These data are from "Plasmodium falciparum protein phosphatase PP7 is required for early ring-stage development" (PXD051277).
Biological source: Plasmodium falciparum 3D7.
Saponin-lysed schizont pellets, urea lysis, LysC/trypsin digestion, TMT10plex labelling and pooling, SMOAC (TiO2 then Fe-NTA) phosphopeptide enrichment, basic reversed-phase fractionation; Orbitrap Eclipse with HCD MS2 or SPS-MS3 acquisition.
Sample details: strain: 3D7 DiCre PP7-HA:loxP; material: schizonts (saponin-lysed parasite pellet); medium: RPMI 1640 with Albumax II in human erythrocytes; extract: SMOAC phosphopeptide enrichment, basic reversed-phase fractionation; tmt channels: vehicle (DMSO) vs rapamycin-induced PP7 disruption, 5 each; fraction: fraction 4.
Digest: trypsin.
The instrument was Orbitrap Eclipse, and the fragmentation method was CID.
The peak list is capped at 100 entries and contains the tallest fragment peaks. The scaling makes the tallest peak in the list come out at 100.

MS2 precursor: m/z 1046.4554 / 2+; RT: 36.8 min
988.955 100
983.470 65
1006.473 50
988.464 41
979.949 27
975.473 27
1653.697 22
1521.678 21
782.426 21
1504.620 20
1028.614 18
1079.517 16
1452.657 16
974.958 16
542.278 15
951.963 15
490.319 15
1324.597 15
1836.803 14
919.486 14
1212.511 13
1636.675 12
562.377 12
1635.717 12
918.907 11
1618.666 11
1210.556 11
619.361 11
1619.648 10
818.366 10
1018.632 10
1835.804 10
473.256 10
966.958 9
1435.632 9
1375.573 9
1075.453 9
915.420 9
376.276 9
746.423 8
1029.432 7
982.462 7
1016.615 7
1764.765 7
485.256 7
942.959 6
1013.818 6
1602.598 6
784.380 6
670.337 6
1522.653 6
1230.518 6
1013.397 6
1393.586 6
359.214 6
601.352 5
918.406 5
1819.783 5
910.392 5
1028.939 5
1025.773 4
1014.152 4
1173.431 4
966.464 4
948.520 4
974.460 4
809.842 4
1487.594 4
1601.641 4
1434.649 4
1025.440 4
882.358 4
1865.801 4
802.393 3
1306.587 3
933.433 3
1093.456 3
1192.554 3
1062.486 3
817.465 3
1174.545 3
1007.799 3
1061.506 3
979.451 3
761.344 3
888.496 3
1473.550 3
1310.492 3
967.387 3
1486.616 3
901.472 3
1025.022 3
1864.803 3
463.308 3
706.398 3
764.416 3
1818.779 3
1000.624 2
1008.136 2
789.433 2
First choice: [TMT6plex]-ENS[Phospho]QNMC[Carbamidomethyl]HYENK[TMT6plex]
Match probability: 0.99
Precursor error: +0.3 ppm
Share of listed intensity explained: 36%
Backbone bonds with an ion: 11 of 11
Protein's organism: Plasmodium falciparum
Neutral mass: 2090.896 Da
Fragment annotation: 359.214 b1, 376.276 y1, 473.256 b2, 490.319 y2, 542.278 b3-H3PO4, 601.352 y3-H2O, 619.361 y3, 670.337 b4-H3PO4, 761.344 y10-H3PO4^2, 764.416 y4-H2O, 782.426 y4, 784.380 b5-H3PO4, 818.366 y11-H3PO4^2, 882.358 b5, 901.472 y5-H2O, 915.420 b6-H3PO4, 919.486 y5, 1013.397 b6, 1061.506 y6-H2O, 1062.486 y6-NH3, 1075.453 b7-H3PO4, 1079.517 y6, 1173.431 b7, 1192.554 y7-H2O, 1210.556 y7, 1212.511 b8-H3PO4, 1306.587 y8-H2O, 1310.492 b8, 1324.597 y8, 1375.573 b9-H3PO4, 1434.649 y9-H2O, 1435.632 y9-NH3, 1452.657 y9, 1473.550 b9, 1504.620 b10-H3PO4, 1521.678 y10-H3PO4, 1601.641 y10-H2O, 1602.598 b10, 1618.666 b11-H3PO4, 1619.648 y10, 1635.717 y11-H3PO4